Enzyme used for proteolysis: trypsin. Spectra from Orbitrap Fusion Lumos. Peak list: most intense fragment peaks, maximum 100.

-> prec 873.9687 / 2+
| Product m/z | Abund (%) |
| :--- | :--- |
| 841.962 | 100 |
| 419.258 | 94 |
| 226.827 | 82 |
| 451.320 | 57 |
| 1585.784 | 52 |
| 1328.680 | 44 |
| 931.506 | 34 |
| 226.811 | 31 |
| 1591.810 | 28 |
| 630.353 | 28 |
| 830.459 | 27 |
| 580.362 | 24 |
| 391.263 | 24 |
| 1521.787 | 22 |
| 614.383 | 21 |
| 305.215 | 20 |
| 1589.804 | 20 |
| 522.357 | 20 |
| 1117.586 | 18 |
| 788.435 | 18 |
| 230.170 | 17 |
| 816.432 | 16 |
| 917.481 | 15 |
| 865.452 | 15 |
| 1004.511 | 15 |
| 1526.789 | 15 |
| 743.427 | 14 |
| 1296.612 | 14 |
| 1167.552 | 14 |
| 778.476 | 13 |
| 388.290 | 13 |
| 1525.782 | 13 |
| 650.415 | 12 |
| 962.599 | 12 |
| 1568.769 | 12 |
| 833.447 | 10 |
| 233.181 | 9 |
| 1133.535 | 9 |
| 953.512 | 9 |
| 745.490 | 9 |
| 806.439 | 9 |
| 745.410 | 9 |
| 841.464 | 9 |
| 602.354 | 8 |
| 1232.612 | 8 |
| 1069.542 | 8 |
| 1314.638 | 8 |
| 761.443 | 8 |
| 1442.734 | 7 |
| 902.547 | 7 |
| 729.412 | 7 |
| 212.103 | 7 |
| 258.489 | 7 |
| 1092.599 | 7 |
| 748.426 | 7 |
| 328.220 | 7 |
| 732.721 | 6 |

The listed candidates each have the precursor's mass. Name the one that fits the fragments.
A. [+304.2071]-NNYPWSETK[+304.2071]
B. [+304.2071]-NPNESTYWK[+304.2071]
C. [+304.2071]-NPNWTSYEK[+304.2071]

Answer C: [+304.2071]-NPNWTSYEK[+304.2071].

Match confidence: 0.99
Fragment assignments: b1 (419.258); y1 (451.320); y8 (1328.680); y5 (931.506); b3 (630.353); y4 (830.459); y2 (580.362); a1 (391.263); whole tag (305.215); y6 (1117.586); a4 (788.435); b4 (816.432); b5 (917.481); prec-NH3^2 (865.452); b6 (1004.511); y3 (743.427); b8 (1296.612); a3 (602.354); PN internal (212.103)